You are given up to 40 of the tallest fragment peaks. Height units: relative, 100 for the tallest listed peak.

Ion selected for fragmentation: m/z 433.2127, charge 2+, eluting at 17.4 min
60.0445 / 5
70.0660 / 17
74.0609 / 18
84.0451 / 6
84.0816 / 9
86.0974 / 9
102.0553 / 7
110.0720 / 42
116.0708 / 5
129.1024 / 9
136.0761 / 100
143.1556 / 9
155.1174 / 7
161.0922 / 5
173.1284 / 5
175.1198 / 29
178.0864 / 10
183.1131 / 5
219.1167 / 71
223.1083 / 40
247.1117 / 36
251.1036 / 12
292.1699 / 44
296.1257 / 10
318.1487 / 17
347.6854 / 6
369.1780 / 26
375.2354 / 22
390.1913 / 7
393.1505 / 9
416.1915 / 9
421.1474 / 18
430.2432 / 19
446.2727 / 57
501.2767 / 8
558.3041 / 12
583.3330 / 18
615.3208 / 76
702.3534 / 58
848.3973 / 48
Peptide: YSGGAGPTR
Posterior probability: 0.99
Modifications: none
Formula: C36H56N12O13
Calculated monoisotopic mass: 864.4090 Da
Bond coverage: 6 of 8
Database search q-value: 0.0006
Source protein: Constitutive coactivator of PPAR-gamma-like protein 2 (FAM120C, Q9NX05)
Location: 75-83
Observed mass: 864.411 Da
Ion assignments: 175.1198 y1; 430.2432 y4; 501.2767 y5; 558.3041 y6; 615.3208 y7; 702.3534 y8; 251.1036 b2; 223.1083 a2; 60.0445 imm. S; 70.0660 imm. P; 74.0609 imm. T; 136.0761 imm. Y

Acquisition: Sample from Homo sapiens. Recorded for this sample: extract: MHC class I immunoprecipitated peptides. No protease was added before measurement. The instrument used was orbitrap.